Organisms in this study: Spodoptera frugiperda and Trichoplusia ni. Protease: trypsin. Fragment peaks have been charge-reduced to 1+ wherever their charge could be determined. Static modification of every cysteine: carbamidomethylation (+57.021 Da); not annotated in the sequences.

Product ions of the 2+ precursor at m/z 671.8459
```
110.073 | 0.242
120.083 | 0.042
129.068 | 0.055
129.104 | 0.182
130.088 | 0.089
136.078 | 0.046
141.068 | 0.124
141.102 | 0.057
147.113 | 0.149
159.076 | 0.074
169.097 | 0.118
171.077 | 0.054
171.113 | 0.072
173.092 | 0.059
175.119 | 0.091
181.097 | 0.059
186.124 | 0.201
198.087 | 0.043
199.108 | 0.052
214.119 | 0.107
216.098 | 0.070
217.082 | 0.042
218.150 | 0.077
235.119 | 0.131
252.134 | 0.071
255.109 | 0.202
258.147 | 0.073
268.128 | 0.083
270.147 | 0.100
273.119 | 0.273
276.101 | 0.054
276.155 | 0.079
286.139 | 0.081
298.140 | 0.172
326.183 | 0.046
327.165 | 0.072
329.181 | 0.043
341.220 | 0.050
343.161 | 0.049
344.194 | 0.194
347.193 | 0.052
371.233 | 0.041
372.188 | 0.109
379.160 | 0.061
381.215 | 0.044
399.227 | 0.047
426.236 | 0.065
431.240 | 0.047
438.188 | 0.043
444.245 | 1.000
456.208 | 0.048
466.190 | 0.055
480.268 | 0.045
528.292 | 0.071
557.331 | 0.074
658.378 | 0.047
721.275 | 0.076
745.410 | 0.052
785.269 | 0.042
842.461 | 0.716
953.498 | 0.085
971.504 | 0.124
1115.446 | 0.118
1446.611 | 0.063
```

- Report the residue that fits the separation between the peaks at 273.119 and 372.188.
  Taking the difference yields 99.069, in agreement with valine (V), residue mass 99.068.

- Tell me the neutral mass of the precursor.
  Multiplying (m/z − 1.00728) by 2 gives a neutral mass of 1341.677 Da.

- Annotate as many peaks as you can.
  [(147.113, "y1"), (276.155, "y2"), (347.193, "y3"), (444.245, "y4"), (557.331, "y5"), (658.378, "y6"), (745.410, "y7"), (842.461, "y8"), (971.504, "y9"), (159.076, "b2"), (273.119, "b3"), (372.188, "b4"), (130.088, "y1-NH3"), (258.147, "y2-H2O"), (329.181, "y3-H2O"), (426.236, "y4-H2O"), (953.498, "y9-H2O"), (141.068, "b2-H2O"), (255.109, "b3-H2O"), (344.194, "a4"), (141.102, "internal-PA-CO"), (169.097, "internal-PA"), (186.124, "internal-NV-CO"), (198.087, "internal-TN-H2O"), (214.119, "internal-NV"), (216.098, "internal-TN"), (268.128, "internal-PST-H2O"), (286.139, "internal-PST"), (298.140, "internal-PAE"), (343.161, "internal-NVE"), (399.227, "internal-PSTL")]

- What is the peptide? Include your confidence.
  1. GTNVEPSTLPAEK | 99%

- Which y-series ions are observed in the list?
  y1, y2, y3, y4, y5, y6, y7, y8 and y9.

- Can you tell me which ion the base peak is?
  The peak at m/z 444.245 is y4: the last 4 residues (PAEK), charge 1+.

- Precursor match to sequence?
  m/z calculated: 671.8461. Resulting error: -0.3 ppm.

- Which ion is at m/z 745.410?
  The peak at m/z 745.410 is y7: the last 7 residues (STLPAEK), charge 1+.